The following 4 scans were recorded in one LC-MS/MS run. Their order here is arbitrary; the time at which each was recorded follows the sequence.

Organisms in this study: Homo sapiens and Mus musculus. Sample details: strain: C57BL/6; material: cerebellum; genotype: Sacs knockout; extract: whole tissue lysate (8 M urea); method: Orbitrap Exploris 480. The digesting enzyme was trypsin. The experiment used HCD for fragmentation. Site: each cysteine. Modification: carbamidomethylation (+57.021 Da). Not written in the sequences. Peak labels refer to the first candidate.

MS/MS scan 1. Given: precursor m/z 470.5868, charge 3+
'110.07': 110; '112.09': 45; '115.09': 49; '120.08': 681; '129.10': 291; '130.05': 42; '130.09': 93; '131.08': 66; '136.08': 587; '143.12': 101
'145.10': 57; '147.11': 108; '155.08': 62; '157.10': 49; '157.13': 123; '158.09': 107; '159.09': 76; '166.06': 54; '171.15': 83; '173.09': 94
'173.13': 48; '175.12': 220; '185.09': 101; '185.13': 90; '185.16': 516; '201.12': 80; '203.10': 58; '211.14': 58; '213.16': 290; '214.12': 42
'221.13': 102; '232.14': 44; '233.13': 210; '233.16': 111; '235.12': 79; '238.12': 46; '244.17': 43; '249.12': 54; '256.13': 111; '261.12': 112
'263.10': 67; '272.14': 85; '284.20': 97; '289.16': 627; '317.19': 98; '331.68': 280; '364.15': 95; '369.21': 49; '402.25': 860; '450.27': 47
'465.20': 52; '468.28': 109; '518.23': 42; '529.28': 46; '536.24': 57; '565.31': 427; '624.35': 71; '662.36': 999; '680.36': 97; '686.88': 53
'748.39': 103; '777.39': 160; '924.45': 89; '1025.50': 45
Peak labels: y6+ (662.36), y4+ (402.25), imm(F) (120.08), y3+ (289.16), imm(Y) (136.08), a2+ (185.16), y5+ (565.31), b2+ (213.16), y6++ (331.68), y1+ (175.12), int(PY-CO) (233.13), y7+ (777.39), int(PY) (261.12), b5-H2O+ (468.28), y1-NH3+ (158.09), b7+ (748.39), int(TF-CO) (221.13), int(TT-H2O) (185.09), b3+ (284.20), int(TFD) (364.15), int(AT) (173.09), y8+ (924.45), y3-NH3+ (272.14), int(FD) (263.10), int(AT-H2O) (155.08), int(TT) (203.10), int(AT-CO) (145.10), int(TF) (249.12), int(TTFD) (465.20), y9+ (1025.50), imm(R-NH3) (112.09), y2+ (232.14)
Possible sequences:
  VLATTFDPYLGGR 0.99
Recorded at 56.1 min

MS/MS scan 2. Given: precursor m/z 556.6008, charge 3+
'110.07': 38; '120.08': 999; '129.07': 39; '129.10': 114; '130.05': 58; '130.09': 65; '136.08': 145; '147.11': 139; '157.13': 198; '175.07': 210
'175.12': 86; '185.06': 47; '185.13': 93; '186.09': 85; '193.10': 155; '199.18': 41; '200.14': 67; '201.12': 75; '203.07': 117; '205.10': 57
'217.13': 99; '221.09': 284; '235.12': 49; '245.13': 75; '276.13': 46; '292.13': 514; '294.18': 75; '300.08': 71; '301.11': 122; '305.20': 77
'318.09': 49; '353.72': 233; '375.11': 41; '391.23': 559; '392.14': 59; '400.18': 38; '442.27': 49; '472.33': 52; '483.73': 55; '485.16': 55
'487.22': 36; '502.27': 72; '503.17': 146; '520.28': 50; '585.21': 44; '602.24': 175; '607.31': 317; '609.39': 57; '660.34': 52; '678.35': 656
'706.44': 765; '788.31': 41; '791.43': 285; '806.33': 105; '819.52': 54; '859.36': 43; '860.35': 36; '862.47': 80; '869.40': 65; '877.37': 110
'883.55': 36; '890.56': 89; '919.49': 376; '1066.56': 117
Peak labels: imm(F) (120.08), y6+ (678.35), y3+ (391.23), y9+ (919.49), y5+ (607.31), y7+ (791.43), a2+ (175.07), int(AL-CO) (157.13), b6+ (602.24), b5+ (503.17), y1+ (147.11), int(DGQ) (301.11), y10+ (1066.56), b2+ (203.07), y1-H2O+ (129.10), b9+ (877.37), b8+ (806.33), int(PF-CO) (217.13), int(AL) (185.13), int(GQ) (186.09), y8+ (862.47), y2+ (294.18), int(PF) (245.13), y4-H2O+ (502.27), b3-H2O+ (300.08), y1-NH3+ (130.09), int(FG) (205.10), b5-H2O+ (485.16), y6-H2O+ (660.34), y4+ (520.28), b3+ (318.09), b2-H2O+ (185.06), int(FGA) (276.13), b6-NH3+ (585.21), b9-H2O+ (859.36), b4+ (375.11), b8-H2O+ (788.31), int(GA) (129.07), int(DGQV) (400.18), b9-NH3+ (860.35)
Possible sequences:
  DSDGQVFGALASEPFK 0.99
Recorded at 65.4 min

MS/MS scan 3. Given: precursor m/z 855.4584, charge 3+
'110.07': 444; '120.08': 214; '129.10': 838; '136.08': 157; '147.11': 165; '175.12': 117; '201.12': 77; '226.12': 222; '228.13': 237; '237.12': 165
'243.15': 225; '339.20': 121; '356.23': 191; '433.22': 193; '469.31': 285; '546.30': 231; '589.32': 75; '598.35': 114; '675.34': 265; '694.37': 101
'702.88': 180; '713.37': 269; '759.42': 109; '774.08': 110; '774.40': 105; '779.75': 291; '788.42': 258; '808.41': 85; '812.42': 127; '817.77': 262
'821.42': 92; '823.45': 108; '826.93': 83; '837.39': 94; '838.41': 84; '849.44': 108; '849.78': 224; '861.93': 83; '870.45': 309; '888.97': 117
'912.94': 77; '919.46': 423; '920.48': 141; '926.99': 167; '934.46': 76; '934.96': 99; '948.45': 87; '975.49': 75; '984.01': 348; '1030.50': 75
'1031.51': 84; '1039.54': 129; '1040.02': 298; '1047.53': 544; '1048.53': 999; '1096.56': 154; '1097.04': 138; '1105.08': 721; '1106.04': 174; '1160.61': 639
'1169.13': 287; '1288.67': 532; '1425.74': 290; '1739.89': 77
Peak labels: y18++ (1048.53), y19++ (1105.08), y10+ (1160.61), y9+ (1047.53), y11+ (1288.67), imm(H) (110.07), y8+ (919.46), y17++ (984.01), y15++ (870.45), y18-NH3++ (1040.02), y20+++ (779.75), y12+ (1425.74), y20++ (1169.13), b4+ (469.31), y12++ (713.37), y6+ (675.34), y21+++ (817.77), y7+ (788.42), b2+ (228.13), y5+ (546.30), int(NK) (243.15), parent-NH3+++ (849.78), y4+ (433.22), b3+ (356.23), b12++ (702.88), y16++ (926.99), y19-NH3++ (1096.56), y18-H2O++ (1039.54), b3-NH3+ (339.20), y1+ (175.12), b15++ (888.97), b5+ (598.35), b13++ (759.42), b14++ (823.45), parent-H2O+++ (849.44), b12-NH3++ (694.37), y9-NH3+ iso1 (1031.51), y15-NH3++ (861.93), y14++ (826.93), y15+ (1739.89), int(IS) (201.12), y17-NH3++ (975.49), y9-NH3+ (1030.50)
Possible sequences:
  INKIENISNLHQLQMLELGSNR 0.99
Recorded at 57.3 min

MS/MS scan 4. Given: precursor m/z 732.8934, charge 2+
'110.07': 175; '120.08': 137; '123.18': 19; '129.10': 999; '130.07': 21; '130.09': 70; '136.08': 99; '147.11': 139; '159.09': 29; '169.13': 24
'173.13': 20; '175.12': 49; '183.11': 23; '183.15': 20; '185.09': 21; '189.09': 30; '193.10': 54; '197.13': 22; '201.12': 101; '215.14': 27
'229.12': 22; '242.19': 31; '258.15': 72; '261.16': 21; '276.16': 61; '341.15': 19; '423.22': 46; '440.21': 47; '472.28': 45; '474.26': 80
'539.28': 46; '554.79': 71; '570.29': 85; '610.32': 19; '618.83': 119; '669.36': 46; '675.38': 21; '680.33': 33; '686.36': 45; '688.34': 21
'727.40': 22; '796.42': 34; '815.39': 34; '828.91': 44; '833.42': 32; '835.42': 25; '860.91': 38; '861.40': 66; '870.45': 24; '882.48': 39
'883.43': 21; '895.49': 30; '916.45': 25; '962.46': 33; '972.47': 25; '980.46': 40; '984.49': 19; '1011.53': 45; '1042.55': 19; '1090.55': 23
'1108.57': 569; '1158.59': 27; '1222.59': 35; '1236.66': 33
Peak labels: y1-H2O+ (129.10), y9+ (1108.57), y1+ (147.11), imm(F) (120.08), y10++ (618.83), a2+ (201.12), y4+ (570.29), y2-H2O+ (258.15), y9++ (554.79), y1-NH3+ (130.09), y2+ (276.16), int(PENV) (440.21), y3+ (423.22), y5+ (669.36), y8+ (1011.53), y7+ (882.48), b7+ (796.42), y10+ (1236.66), b6-NH3+ (680.33), int(LK) (242.19), b8+ (895.49), y9-H2O+ (1090.55), b2+ (229.12), y11++ (675.38), int(PEN) (341.15), y10-NH3++ (610.32), b9+ (1042.55)
Possible sequences:
  DLKPENVVFFEK 0.90
Recorded at 53.6 min